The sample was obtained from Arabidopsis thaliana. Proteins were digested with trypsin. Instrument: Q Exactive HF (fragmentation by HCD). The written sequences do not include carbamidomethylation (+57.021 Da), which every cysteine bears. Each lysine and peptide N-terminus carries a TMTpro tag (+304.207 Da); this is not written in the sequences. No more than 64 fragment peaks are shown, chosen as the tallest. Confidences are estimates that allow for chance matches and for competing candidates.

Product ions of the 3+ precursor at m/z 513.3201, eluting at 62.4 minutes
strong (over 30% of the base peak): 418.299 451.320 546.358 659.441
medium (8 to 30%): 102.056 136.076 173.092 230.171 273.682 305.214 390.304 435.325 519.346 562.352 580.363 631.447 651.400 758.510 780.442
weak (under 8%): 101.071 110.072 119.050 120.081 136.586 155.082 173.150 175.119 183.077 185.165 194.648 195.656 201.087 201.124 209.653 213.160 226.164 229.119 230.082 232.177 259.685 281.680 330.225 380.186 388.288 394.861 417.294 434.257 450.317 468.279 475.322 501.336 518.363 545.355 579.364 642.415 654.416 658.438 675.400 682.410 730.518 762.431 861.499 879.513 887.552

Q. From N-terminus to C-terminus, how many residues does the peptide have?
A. The peptide is 8 residues long.

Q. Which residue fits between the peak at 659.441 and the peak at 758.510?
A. With a residue mass of 99.068, valine (V) matches the gap of 99.069.

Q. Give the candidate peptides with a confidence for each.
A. LQLVEAEK, 99%

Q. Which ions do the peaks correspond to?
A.
ion	m/z
imm(Q)	101.071
imm(E)	102.056
internal-EA-CO	173.092
internal-EA-H2O	183.077
internal-LV-CO	185.165
internal-EA	201.087
internal-VE-CO	201.124
internal-LV	213.160
y1²⁺	226.164
internal-VE	229.119
y2-H2O²⁺	281.680
whole tag	305.214
a1	390.304
b1	418.299
y1	451.320
a2	518.363
b2	546.358
y2-H2O	562.352
y2	580.363
a3	631.447
b3-NH3	642.415
y3	651.400
b3	659.441
a4	730.518
b4	758.510
y4-H2O	762.431
y4	780.442
y5-H2O	861.499
y5	879.513
b5	887.552